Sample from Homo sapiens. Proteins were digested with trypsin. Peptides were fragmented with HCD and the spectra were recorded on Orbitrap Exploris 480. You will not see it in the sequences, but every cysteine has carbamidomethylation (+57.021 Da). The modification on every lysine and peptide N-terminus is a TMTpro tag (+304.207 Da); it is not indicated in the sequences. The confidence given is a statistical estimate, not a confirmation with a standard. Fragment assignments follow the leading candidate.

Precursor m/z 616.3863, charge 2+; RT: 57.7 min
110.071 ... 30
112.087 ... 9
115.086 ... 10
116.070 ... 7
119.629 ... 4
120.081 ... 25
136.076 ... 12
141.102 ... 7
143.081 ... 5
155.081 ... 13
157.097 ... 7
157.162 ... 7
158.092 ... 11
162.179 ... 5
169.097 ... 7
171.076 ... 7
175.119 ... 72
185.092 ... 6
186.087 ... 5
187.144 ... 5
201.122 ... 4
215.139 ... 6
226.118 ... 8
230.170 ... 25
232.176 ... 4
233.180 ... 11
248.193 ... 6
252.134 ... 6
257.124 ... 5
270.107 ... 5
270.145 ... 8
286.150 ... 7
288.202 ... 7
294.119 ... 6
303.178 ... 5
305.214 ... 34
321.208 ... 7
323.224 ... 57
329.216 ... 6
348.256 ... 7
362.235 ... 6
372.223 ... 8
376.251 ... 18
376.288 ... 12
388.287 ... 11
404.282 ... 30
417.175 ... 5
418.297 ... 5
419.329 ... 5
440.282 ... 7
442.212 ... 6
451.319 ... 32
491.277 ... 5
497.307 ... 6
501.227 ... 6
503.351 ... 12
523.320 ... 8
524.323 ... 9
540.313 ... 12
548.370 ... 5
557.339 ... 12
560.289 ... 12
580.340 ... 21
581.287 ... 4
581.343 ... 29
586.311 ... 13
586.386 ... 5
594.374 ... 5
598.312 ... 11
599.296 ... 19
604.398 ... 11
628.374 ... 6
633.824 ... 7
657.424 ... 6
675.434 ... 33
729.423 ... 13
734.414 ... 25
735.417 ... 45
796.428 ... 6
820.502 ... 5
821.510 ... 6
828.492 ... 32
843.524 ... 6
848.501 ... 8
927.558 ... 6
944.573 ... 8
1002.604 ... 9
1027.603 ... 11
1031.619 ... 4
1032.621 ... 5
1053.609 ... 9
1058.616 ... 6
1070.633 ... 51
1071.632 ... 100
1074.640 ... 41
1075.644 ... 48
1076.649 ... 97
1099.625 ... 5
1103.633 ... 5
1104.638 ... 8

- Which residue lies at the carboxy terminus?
  Arginine, symbol R.

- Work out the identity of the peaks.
  - 175.119: y1 +R
- 288.202: y2 +I
- 557.339: y5 +PAT
- 628.374: y6 +A
- 729.423: y7 +T
- 828.492: y8 +V
- 404.282: b1 +V
- 503.351: b2 +V
- 604.398: b3 +T
- 675.434: b4 +A
- 843.524: b6 +PA
- 944.573: b7 +T
- 158.092: y1-NH3
- 372.223: y3-NH3
- 540.313: y5-NH3
- 586.386: b3-H2O
- 657.424: b4-H2O
- 376.288: a1
- 252.134: internal-TAP-H2O
- 270.145: internal-TAP
- 112.087: imm R-NH3
- 305.214: whole tag

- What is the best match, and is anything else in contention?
  VVTAPATIR, firm, 99%

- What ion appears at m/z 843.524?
  The ion b6 accounts for m/z 843.524: the first 6 residues (VVTAPA), charge 1+.

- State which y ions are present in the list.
  y1, y2, y5, y6, y7 and y8.